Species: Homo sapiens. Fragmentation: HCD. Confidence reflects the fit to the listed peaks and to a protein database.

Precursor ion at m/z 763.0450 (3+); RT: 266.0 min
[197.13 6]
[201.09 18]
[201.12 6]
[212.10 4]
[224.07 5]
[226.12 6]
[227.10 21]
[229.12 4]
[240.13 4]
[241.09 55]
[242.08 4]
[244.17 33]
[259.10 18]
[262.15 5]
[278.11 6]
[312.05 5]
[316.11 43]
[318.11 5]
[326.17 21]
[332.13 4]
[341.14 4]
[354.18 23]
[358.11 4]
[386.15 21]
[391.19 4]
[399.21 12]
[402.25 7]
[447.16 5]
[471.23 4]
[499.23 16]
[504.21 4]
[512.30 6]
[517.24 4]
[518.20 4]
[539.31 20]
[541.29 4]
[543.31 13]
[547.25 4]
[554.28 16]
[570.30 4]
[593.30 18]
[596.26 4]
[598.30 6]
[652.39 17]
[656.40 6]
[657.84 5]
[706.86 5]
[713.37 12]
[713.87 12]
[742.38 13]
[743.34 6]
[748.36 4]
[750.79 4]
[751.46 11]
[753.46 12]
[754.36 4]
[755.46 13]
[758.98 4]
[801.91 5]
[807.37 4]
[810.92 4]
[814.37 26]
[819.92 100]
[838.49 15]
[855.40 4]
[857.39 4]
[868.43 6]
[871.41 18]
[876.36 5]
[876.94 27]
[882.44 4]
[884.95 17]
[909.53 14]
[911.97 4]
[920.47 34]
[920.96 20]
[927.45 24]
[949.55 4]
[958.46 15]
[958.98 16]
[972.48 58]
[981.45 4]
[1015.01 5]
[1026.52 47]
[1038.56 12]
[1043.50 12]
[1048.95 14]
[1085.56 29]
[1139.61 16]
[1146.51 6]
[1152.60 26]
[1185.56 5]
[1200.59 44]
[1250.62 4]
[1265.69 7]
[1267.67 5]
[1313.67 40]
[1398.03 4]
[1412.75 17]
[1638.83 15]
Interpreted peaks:
- 241.09: b3-18
- 242.08: b3-17
- 259.10: b3
- 262.15: y2
- 326.17: int. PEV
- 341.14: int. NPE
- 354.18: b4-18
- 391.19: int. IYN
- 399.21: y3
- 504.21: int. YNPE
- 517.24: b5-18
- 554.28: int. PEVLD
- 706.86: y12^2
- 742.38: y6
- 810.92: y14-18^2
- 819.92: y14^2
- 868.43: y15-17^2
- 871.41: y7
- 876.94: y15^2
- 958.46: y16^2
- 972.48: y8
- 1015.01: y17^2
- 1085.56: y9
- 1200.59: y10
- 1313.67: y11
- 1412.75: y12
- 1638.83: y14
ID: NGSIYNPEVLDITEETLHSR - high, 99%
Modified residues: none
Precursor error: +0.2 ppm
Share of listed intensity explained: 42%
Protein match: Large ribosomal subunit protein uL10 (RPLP0, P05388)
Residues: 195-214